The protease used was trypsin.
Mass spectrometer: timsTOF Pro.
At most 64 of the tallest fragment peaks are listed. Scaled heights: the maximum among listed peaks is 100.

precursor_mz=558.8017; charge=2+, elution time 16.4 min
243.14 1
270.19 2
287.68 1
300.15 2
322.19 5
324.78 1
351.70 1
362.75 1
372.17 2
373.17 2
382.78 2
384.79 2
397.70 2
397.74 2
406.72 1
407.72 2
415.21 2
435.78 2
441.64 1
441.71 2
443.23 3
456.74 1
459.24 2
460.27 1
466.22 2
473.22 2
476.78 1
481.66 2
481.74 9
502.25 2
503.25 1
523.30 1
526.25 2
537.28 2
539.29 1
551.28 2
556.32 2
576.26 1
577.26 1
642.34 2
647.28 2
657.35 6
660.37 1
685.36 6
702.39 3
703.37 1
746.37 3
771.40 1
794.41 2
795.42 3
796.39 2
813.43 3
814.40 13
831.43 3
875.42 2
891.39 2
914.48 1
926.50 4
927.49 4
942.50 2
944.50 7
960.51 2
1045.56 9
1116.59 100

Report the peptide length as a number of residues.
9 residues long.

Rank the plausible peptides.
ATIEELRER (prob. 99%)

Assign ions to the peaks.
351.70 is y5++, 372.17 is int(IEE), 415.21 is b4, 443.23 is y3-NH3, 460.27 is y3, 473.22 is int(TIEE), 526.25 is b5-H2O, 556.32 is y4-NH3, 657.35 is b6, 685.36 is y5-NH3, 702.39 is y5, 795.42 is b7-H2O, 813.43 is b7, 814.40 is y6-NH3, 831.43 is y6, 914.48 is a8, 926.50 is y7-H2O, 927.49 is y7-NH3, 942.50 is b8, 944.50 is y7, 1045.56 is y8, 1116.59 is parent

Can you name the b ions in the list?
b4, b6, b7 and b8.

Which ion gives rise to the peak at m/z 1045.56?
For m/z 1045.56, the assignment is y8: the last 8 residues (TIEELRER), charge 1+.

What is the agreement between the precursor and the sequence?
The error is -4.2 ppm relative to the theoretical m/z of 558.8040.

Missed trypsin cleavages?
The sequence shows 1: after R7.